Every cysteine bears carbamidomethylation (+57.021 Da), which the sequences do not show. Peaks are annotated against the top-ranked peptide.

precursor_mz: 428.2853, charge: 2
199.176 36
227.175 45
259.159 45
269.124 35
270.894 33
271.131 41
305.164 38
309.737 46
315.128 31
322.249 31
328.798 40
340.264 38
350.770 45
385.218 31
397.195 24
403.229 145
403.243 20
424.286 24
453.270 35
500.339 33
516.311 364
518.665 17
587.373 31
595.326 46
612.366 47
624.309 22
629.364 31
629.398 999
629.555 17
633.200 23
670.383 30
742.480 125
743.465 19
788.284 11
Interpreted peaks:
| m/z | ion |
|---|---|
| 227.175 | b2 |
| 322.249 | b3-H2O |
| 385.218 | y3-H2O |
| 403.229 | y3 |
| 516.311 | y4 |
| 612.366 | y5-NH3 |
| 629.398 | y5 |
| 742.480 | y6 |
Assignment: LLLIVER, almost certain, 99%
Elemental formula: C40H74N10O10
Monoisotopic mass: 854.5589 Da
Backbone bonds with an ion: 4 of 6
Organism: Caulobacter vibrioides
Order taken from the database: V5-R7

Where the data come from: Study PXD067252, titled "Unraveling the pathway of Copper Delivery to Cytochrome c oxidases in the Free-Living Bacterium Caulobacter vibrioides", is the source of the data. Biological source: Caulobacter vibrioides NA1000. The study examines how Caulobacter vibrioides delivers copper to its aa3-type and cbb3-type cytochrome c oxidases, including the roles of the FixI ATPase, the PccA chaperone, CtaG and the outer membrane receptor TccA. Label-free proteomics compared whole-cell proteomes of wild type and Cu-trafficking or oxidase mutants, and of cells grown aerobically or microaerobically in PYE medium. Sample details: strain: NA1000; material: whole cells. Digestion was done with trypsin. Acquisition instrument: timsTOF Pro.